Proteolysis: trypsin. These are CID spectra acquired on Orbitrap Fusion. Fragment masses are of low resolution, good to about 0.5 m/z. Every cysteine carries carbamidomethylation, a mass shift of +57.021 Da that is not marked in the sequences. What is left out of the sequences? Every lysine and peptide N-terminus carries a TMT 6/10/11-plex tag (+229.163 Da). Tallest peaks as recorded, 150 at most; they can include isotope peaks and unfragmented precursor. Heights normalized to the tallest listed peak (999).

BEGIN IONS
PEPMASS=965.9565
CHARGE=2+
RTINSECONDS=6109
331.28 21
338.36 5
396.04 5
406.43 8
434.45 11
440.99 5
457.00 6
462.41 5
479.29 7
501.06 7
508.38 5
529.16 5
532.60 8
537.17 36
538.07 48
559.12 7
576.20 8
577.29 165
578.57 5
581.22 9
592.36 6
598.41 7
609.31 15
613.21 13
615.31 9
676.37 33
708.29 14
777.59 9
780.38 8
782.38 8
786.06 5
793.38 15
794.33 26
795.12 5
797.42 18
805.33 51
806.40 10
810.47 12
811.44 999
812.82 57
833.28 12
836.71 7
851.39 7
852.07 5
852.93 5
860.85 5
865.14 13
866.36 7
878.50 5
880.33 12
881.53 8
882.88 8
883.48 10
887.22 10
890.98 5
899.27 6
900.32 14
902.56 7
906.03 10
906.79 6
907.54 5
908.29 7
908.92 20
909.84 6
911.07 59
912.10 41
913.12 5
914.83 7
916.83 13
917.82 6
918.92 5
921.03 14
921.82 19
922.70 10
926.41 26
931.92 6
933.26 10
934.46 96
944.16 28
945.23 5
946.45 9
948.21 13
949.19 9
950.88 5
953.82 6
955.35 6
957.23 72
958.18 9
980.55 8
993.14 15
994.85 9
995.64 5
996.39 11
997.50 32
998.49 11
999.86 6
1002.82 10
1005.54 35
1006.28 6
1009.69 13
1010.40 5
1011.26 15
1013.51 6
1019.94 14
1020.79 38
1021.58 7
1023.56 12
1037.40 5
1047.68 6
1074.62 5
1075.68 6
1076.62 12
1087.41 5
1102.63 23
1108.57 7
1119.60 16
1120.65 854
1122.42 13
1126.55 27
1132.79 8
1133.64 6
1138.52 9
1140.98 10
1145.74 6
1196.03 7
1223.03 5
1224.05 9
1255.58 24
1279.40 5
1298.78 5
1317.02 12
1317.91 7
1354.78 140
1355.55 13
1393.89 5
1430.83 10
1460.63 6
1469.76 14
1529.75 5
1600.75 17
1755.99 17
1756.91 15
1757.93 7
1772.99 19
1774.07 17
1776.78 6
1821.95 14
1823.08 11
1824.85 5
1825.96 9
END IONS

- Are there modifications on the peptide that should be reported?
  No.

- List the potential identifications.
  TMDVEEADPVNYYR, probability 99%

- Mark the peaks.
  811.44 y6; 926.41 y7; 997.50 y8; 1126.55 y9; 1255.58 y10; 1354.78 y11; 331.28 b1; 577.29 b3; 676.37 b4; 805.33 b5; 934.46 b6; 1005.54 b7; 1120.65 b8; 794.33 y6-17; 1102.63 b8-18; 806.40 b5+i; 998.49 y8+i